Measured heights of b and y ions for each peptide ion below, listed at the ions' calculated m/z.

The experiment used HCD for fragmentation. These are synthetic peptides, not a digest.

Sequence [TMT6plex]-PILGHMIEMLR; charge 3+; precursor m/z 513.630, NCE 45
175.119 35 y1
288.203 6 y2
327.223 3 b1
374.239 14 b5++
419.243 17 y3
439.760 4 b6++
440.307 61 b2
548.286 20 y4
553.391 46 b3
610.413 100 b4
661.370 35 y5
747.471 6 b5
792.411 25 y6
929.470 1 y7
986.491 3 y8

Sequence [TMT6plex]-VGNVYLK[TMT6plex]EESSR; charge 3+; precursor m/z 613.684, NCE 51
175.119 51 y1
262.151 10 y2
329.239 26 b1
349.183 31 y3
386.260 43 b2
478.226 17 y4
500.303 100 b3
599.371 42 b4
607.268 9 y5
762.435 21 b5
875.519 8 b6
964.526 3 y6
1077.610 4 y7
1240.673 3 y8
1510.806 2 y11

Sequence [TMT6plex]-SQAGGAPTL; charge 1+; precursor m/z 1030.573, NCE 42
233.150 12 y2
317.202 82 b1
330.202 11 y3
445.261 91 b2
516.298 39 b3
573.319 67 b4
630.341 100 b5
701.378 17 b6
798.431 2 b7

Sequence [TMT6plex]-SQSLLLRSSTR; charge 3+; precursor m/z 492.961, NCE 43
175.119 63 y1
276.167 7 y2
303.670 2 y5++
317.202 35 b1
360.212 2 y6++
363.199 10 y3
416.754 2 y7++
445.261 72 b2
450.231 34 y4
473.296 1 y8++
516.812 2 y9++
532.293 100 b3
580.841 2 y10++
601.359 2 b9++
606.332 1 y5
645.377 38 b4
719.416 1 y6
758.461 14 b5
832.500 2 y7
871.545 3 b6

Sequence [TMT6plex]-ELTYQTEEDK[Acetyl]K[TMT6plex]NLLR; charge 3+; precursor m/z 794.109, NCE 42
175.119 80 y1
288.203 12 y2
359.213 100 b1
401.287 9 y3
436.798 2 y5++
472.297 43 b2
515.330 9 y4
521.850 23 y6++
573.345 49 b3
579.364 3 y7++
643.885 2 y8++
708.406 8 y9++
736.408 17 b4
758.930 1 y10++
864.466 10 b5
872.588 2 y5
904.491 1 y12++
933.498 1 b11++
965.514 3 b6
990.520 1 b12++
1042.693 7 y6
1094.557 2 b7
1103.604 2 b14++
1157.720 2 y7
1223.599 1 b8
1286.763 2 y8
1338.626 3 b9
1516.853 1 y10

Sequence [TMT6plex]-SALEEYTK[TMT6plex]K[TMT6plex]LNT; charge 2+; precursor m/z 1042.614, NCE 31
317.202 12 b1
388.239 20 b2
501.323 20 b3
630.366 21 b4
663.413 14 y7++
704.450 16 y4
727.935 14 y8++
759.409 24 b5
848.998 8 y10++
869.521 54 b9++
884.516 8 y11++
922.472 14 b6
926.063 79 b10++
983.085 100 b11++
1023.520 12 b7
1061.708 12 y5
1162.756 22 y6
1325.819 22 y7
1380.777 12 b8
1454.862 25 y8
1583.905 24 y9
1696.989 11 y10
1768.026 11 y11

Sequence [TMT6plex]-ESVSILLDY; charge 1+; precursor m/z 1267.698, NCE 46
182.081 1 y1
297.108 1 y2
359.213 76 b1
446.245 100 b2
545.313 48 b3
632.345 51 b4
745.429 2 b5